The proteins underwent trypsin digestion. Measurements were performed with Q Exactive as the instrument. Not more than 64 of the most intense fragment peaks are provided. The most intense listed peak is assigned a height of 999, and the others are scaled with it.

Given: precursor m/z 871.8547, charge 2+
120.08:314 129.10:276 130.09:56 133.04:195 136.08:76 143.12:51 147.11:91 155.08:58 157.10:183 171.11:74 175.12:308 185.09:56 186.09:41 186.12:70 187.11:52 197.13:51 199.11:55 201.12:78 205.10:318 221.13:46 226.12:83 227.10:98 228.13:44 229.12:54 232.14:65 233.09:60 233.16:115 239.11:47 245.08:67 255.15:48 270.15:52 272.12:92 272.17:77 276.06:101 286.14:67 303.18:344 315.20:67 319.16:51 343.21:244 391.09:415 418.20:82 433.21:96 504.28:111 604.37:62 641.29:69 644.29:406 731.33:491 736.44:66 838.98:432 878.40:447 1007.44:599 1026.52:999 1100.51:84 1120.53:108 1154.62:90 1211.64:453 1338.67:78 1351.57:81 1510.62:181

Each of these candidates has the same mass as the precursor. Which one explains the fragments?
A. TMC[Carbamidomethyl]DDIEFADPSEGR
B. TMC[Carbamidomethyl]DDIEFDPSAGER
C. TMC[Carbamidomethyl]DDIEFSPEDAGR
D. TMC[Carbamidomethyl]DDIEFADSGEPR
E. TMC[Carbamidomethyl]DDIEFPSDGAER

C (TMC[Carbamidomethyl]DDIEFSPEDAGR). The counts of b and y ions that match are 8 for A, 7 for B, 11 for C, 8 for D and 7 for E.

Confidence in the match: very strong
Peak identities:
mz,ion
175.12,y1
232.14,y2
303.18,y3
418.20,y4
644.29,y6
731.33,y7
878.40,y8
1007.44,y9
1120.53,y10
1510.62,y13
233.09,b2
205.10,a2
391.09,int. C[Carbamidomethyl]DD
120.08,immonium F
133.04,immonium C(cam)